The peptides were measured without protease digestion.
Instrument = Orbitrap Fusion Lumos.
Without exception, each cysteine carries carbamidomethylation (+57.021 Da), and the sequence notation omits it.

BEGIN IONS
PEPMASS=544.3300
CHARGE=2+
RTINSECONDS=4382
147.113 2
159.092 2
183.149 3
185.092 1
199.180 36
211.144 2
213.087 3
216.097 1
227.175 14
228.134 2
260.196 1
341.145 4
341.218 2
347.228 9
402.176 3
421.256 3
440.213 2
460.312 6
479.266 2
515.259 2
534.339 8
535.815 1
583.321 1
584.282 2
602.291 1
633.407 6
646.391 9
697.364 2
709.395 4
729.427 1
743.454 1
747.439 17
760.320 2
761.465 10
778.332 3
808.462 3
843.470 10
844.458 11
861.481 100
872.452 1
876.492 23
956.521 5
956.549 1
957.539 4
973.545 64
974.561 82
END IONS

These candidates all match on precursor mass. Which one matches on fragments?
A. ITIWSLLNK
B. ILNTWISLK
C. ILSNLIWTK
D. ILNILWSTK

B.

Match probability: 99%
Peaks accounted for: 147.113 (y1) | 159.092 (imm(W)) | 199.180 (a2) | 216.097 (internal NT) | 227.175 (b2) | 228.134 (internal LN) | 260.196 (y2) | 341.218 (b3) | 347.228 (y3) | 402.176 (internal NTW) | 460.312 (y4) | 515.259 (internal LNTW) | 535.815 (precursor-NH3++) | 646.391 (y5) | 729.427 (y6-H2O) | 747.439 (y6) | 843.470 (y7-H2O) | 844.458 (y7-NH3) | 861.481 (y7) | 956.549 (y8-H2O) | 957.539 (y8-NH3) | 974.561 (y8)
Likely co-fragmented peptide: LPDQVLRVF, 2+, precursor 543.82. Ions: 211.144 (b2) | 421.256 (y3) | 534.339 (y4) | 633.407 (y5) | 761.465 (y6) | 876.492 (y7) | 973.545 (y8)